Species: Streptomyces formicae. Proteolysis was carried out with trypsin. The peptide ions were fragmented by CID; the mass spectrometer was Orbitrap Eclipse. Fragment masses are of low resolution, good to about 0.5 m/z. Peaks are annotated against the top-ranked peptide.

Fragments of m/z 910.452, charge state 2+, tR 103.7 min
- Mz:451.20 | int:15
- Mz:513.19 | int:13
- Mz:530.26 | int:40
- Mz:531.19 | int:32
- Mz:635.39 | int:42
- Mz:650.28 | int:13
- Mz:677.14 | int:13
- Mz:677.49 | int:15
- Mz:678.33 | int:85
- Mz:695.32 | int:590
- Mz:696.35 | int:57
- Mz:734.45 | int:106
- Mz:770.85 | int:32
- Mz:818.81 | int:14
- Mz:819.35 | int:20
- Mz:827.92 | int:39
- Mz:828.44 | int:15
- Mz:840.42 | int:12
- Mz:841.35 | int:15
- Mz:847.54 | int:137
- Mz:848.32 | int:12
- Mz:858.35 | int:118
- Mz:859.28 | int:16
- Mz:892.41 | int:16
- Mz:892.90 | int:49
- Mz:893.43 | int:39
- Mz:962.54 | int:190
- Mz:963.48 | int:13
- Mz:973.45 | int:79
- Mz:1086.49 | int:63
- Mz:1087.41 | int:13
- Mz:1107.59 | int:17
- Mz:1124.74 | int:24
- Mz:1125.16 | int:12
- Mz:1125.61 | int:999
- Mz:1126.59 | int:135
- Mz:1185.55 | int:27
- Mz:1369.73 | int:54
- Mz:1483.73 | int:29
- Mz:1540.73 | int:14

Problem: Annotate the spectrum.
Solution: y4 451.20, y6 +PF 695.32, y7 +Y 858.35, y8 +D 973.45, y9 +L 1086.49, y10 +V 1185.55, b3 +[TMTpro]-SGW 635.39, b4 +V 734.45, b5 +L 847.54, b6 +D 962.54, b7 +Y 1125.61, b9 +PF 1369.73, b10 +N 1483.73, y6-NH3 678.33, b7-H2O 1107.59, y6 13C 696.35, y7 13C 859.28, b6 13C 963.48, y9 13C 1087.41, b7 13C 1126.59

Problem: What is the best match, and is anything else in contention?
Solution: [TMTpro]-SGWVLDYPFNGNF, very strong, 99%

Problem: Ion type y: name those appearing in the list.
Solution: y4, y6, y7, y8, y9 and y10.